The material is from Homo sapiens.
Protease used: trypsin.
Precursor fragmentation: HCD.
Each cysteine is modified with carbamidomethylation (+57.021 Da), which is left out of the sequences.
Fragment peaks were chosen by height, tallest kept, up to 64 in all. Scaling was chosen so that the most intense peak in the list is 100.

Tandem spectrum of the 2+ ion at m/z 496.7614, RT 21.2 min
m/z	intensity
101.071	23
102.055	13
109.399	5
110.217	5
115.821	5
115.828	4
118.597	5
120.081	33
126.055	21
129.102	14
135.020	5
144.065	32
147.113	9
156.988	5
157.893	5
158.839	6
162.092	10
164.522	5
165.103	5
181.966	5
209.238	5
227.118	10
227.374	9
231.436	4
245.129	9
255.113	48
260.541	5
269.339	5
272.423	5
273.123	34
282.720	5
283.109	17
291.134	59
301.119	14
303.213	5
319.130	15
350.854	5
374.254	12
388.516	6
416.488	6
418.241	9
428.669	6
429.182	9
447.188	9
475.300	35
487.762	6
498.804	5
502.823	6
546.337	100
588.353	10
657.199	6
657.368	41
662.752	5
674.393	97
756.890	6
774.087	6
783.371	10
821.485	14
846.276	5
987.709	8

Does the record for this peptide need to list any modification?
Yes, report acetylation on the N-terminus.

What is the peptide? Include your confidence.
[Acetyl]-EFQATARK, probability 99%

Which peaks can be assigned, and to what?
101.071 [Imm-Q]; 102.055 [Imm-E]; 120.081 [Imm-F]; 129.102 [y1-H2O]; 144.065 [a1]; 147.113 [y1]; 291.134 [a2]; 301.119 [b2-H2O]; 303.213 [y2]; 319.130 [b2]; 374.254 [y3]; 429.182 [b3-H2O]; 447.188 [b3]; 475.300 [y4]; 487.762 [p-H2O 2+]; 546.337 [y5]; 657.368 [y6-NH3]; 674.393 [y6]

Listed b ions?
b2 and b3.